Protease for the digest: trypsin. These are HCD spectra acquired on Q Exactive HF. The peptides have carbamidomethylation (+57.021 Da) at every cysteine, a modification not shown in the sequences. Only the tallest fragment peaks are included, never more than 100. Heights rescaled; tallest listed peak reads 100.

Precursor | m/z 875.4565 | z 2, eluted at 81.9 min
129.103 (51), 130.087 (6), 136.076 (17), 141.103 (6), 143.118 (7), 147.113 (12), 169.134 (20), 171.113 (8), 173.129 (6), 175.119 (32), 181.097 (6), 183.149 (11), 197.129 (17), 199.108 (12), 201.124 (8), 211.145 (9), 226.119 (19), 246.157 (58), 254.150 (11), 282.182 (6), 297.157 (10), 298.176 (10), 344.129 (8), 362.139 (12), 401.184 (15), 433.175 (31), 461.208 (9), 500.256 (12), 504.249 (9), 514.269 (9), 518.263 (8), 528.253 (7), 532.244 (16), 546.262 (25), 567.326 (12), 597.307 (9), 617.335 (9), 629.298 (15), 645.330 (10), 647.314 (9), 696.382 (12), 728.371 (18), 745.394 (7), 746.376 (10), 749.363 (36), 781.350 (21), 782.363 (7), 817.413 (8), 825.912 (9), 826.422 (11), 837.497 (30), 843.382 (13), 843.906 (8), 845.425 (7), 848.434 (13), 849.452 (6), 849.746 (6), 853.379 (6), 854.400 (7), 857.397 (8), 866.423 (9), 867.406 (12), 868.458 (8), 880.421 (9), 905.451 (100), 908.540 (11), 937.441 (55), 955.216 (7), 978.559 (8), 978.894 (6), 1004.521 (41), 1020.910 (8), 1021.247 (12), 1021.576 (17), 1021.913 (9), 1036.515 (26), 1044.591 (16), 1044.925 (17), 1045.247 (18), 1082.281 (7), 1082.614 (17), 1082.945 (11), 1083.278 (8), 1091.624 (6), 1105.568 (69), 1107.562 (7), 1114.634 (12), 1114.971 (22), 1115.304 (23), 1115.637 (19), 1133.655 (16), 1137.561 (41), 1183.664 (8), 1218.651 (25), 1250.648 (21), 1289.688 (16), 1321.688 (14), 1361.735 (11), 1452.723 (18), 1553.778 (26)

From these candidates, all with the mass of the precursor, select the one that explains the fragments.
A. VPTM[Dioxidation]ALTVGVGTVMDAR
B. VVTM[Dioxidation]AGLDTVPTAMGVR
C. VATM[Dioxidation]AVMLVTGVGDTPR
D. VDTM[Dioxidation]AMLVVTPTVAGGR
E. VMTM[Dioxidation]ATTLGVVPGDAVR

Candidate A. Matches among the b and y ions: 18 for A, 2 for B, 3 for C, 2 for D and 2 for E.

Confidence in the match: 0.90
Fragment matches: 169.134 is a2+, 175.119 is y1+, 197.129 is b2+, 246.157 is y2+, 298.176 is b3+, 344.129 is PTM[Dioxidation]-H2O internal, 362.139 is PTM[Dioxidation] internal, 433.175 is PTM[Dioxidation]A internal, 461.208 is b4+, 504.249 is a5+, 532.244 is b5+, 546.262 is PTM[Dioxidation]AL internal, 617.335 is a6+, 645.330 is b6+, 728.371 is b7-H2O+, 746.376 is b7+, 749.363 is y7+, 825.912 is y16++, 848.434 is y8+, 905.451 is y9+, 1004.521 is y10+, 1105.568 is y11+, 1218.651 is y12+, 1289.688 is y13+, 1452.723 is y14+, 1553.778 is y15+